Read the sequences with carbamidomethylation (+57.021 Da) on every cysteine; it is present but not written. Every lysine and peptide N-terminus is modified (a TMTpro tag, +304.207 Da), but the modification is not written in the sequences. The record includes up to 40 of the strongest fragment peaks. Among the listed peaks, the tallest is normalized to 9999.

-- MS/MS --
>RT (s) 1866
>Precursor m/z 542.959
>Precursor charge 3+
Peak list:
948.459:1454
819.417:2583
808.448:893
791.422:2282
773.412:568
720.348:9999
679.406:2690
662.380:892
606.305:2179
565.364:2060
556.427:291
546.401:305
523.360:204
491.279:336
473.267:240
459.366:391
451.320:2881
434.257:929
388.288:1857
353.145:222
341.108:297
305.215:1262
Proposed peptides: {"EGDNVENNK": 0.99}
PTMs: only the fixed ones
Elemental formula: C55[13C]14H113N15[15N]4O25
Theoretical neutral mass: 1625.8506 Da
Cleavages seen: 8 of 8
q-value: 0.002
Source protein: Ras GTPase-activating protein 2 (RASA2, Q15283)
Residues: 445-453
Organism: Homo sapiens
Measured neutral mass: 1625.855 Da
Residues the ladder does not order: none
Fragment assignments: 451.320 [y1] | 565.364 [y2] | 679.406 [y3] | 808.448 [y4] | 434.257 [b1] | 491.279 [b2] | 606.305 [b3] | 720.348 [b4] | 819.417 [b5] | 948.459 [b6] | 662.380 [y3-NH3] | 791.422 [y4-NH3] | 473.267 [b2-H2O] | 305.215 [tag ion]

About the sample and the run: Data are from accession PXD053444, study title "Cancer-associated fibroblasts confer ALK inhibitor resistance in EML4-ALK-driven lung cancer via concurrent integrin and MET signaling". The sample derives from Homo sapiens. The sample: run type: fraction series; extract: whole proteome (no phospho-enrichment); tmt channels: vehicle (DMSO) or ALK inhibitor (AL1), monoculture or coculture with fibroblasts, 4 replicates each; fraction: 04. Protein digestion was performed with trypsin. Analysis was carried out on Q Exactive.